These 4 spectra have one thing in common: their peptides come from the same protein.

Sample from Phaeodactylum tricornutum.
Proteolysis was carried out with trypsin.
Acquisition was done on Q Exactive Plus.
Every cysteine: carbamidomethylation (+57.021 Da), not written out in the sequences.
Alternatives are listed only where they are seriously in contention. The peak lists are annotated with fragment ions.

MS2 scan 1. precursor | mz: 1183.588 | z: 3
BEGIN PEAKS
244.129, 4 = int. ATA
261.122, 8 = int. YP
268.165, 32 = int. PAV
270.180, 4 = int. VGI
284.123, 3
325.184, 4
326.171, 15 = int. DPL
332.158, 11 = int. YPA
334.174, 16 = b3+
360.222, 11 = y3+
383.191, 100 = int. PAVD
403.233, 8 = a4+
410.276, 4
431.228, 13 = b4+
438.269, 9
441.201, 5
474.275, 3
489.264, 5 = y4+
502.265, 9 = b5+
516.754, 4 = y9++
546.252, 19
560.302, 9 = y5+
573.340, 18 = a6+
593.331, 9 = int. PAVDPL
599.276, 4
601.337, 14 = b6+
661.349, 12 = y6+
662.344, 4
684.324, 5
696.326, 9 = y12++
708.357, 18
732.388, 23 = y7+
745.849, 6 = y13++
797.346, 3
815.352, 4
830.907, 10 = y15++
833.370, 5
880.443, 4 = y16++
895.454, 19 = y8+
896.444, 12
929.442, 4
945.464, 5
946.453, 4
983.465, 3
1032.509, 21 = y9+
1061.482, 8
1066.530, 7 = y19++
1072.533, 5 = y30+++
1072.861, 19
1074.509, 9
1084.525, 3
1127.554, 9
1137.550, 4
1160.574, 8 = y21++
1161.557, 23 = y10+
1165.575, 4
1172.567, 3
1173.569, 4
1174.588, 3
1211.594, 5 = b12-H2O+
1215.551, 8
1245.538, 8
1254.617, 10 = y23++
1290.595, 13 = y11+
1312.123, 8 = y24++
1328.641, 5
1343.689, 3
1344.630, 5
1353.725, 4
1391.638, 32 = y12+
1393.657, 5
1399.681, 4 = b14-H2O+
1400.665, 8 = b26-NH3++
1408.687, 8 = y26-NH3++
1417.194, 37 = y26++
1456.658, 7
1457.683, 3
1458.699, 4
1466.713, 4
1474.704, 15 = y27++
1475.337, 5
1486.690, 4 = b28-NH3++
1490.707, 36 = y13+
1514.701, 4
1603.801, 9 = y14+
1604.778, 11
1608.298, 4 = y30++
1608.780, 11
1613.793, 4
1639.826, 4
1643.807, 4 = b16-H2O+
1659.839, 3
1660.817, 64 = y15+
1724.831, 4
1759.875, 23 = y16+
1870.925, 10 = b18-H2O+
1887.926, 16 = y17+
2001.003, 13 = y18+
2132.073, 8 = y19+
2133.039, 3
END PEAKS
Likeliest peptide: GIYPAVDPLDSTSTMLQVGIVTEEHYATAENVK - 0.99

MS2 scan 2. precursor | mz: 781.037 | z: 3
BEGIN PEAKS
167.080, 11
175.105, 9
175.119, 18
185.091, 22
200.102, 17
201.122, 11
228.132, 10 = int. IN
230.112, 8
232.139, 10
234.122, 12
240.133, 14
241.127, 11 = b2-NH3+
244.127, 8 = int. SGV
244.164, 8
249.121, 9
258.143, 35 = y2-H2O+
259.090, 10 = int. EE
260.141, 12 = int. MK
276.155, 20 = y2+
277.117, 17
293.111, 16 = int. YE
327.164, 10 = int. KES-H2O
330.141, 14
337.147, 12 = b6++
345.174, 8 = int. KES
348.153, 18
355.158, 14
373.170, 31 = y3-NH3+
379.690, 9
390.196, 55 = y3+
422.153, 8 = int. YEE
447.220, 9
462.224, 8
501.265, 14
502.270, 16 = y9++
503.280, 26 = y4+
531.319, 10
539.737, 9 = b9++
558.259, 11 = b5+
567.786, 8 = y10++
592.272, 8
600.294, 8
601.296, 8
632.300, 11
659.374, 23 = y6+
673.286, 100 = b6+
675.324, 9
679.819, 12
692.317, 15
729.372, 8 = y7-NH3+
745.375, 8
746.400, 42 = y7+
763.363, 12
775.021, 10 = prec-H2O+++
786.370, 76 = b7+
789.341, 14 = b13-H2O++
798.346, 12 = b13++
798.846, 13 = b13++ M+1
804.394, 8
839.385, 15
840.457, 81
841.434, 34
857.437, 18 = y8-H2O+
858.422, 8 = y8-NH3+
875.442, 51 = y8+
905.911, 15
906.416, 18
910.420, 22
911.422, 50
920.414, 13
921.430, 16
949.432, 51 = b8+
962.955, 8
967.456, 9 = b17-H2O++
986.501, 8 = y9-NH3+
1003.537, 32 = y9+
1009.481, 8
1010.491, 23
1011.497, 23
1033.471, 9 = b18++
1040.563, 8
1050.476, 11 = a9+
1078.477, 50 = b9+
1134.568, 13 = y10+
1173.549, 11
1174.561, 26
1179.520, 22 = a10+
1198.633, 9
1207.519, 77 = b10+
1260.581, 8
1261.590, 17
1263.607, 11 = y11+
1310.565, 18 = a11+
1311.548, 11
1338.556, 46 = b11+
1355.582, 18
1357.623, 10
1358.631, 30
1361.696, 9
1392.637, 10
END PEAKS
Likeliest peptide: TREGNDLYEEMKESGVINEK - 0.99

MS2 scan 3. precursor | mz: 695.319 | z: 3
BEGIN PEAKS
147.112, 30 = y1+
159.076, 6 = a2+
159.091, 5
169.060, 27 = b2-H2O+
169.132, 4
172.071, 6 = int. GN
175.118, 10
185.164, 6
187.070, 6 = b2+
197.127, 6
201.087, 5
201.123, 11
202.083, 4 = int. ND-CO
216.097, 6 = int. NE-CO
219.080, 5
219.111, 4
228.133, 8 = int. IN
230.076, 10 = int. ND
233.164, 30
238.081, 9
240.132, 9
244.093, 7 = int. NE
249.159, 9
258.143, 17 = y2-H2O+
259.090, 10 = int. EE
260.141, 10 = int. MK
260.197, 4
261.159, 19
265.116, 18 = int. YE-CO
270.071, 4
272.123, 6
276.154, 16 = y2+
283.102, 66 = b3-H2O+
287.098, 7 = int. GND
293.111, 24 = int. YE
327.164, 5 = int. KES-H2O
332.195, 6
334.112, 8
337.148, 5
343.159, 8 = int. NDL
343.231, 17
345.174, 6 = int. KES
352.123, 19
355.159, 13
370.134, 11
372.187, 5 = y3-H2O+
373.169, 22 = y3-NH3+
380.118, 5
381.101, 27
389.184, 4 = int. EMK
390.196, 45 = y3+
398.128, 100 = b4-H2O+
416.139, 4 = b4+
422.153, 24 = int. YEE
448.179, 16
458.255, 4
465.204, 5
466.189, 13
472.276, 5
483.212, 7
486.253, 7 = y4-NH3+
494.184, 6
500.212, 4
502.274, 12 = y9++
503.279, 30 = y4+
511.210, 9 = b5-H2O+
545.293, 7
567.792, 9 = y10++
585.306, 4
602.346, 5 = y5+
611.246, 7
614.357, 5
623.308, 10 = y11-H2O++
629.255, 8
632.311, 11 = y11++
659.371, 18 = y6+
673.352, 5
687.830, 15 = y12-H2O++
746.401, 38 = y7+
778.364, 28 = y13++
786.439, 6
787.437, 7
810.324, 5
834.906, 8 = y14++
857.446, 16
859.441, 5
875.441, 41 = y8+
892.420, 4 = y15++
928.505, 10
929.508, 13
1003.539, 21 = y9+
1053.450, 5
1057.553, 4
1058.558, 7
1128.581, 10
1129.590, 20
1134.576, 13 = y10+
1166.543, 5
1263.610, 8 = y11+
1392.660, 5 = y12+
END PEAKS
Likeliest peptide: EGNDLYEEMKESGVINEK - 0.99

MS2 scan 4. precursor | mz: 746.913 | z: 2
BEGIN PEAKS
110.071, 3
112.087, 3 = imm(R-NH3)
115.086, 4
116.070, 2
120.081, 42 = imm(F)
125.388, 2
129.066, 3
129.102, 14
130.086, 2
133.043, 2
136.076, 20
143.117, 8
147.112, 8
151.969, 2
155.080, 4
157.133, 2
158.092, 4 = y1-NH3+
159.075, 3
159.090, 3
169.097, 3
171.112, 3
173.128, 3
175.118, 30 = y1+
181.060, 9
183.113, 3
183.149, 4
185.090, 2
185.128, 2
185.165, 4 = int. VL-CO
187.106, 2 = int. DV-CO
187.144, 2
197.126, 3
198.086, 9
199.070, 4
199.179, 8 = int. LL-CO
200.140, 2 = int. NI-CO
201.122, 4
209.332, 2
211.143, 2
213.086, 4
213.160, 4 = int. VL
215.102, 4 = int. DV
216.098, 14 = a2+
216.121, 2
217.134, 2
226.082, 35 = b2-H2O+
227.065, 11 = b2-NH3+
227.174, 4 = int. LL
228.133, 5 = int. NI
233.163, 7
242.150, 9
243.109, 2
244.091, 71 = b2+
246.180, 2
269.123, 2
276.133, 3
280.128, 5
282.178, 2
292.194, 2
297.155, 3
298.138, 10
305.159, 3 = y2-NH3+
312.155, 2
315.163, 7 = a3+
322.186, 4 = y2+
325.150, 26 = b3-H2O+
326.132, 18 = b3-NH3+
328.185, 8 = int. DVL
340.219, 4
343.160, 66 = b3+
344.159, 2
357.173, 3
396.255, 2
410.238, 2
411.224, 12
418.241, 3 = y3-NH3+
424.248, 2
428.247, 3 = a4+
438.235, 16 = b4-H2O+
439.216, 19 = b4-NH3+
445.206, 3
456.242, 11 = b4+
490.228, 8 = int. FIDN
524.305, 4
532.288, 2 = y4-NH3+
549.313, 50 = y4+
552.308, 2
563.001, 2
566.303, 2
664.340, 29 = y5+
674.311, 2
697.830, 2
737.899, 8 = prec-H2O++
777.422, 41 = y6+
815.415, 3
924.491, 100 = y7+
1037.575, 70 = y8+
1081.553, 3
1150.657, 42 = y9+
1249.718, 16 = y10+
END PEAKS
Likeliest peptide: QDVLLFIDNIFR - 0.99

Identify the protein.
ATP synthase subunit beta, chloroplastic (atpB, A0T0D2).

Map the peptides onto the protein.
TREGNDLYEEMKESGVINEK (190-209), EGNDLYEEMKESGVINEK (192-209), QDVLLFIDNIFR (250-261), GIYPAVDPLDSTSTMLQVGIVTEEHYATAENVK (344-376).

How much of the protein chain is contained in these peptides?
Covered residues: 65/475 (14%).